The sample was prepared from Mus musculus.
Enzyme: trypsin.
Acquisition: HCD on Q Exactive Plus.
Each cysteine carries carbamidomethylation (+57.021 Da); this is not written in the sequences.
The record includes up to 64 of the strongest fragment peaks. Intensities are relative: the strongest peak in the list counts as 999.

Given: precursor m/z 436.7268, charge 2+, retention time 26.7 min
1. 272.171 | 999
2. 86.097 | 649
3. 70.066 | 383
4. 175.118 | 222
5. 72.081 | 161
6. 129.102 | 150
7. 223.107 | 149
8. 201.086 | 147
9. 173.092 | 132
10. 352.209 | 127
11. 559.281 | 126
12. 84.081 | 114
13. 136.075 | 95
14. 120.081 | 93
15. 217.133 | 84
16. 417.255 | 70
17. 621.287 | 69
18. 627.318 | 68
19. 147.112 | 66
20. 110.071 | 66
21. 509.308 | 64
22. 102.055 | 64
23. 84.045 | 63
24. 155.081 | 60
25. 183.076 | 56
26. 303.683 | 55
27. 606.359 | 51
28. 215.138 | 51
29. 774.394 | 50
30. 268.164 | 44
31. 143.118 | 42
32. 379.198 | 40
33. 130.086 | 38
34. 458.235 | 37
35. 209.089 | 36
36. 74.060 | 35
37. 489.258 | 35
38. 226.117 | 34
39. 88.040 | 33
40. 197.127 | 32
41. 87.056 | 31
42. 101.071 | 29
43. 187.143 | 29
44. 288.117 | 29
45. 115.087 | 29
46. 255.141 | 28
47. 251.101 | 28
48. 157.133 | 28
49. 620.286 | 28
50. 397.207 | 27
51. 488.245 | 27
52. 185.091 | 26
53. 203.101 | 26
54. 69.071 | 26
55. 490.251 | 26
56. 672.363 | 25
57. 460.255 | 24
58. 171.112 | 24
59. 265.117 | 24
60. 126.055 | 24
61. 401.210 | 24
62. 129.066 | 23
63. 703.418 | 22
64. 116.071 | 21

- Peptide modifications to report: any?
  No, none to report.

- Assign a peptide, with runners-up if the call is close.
  EAITADPR
Confidence: 0.98

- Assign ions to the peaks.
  [(272.171, "y(2)"), (86.097, "imm. L/I"), (70.066, "imm. P"), (175.118, "y(1)"), (201.086, "b(2)"), (173.092, "a(2)"), (559.281, "y(5)"), (102.055, "a(1)"), (84.045, "imm. E-H2O"), (183.076, "b(2)-H2O"), (215.138, "IT internal"), (458.235, "y(4)"), (74.060, "imm. T"), (88.040, "imm. D"), (197.127, "IT-H2O internal"), (187.143, "IT-CO internal"), (288.117, "TAD internal"), (255.141, "y(2)-NH3"), (397.207, "b(4)-H2O"), (672.363, "y(6)")]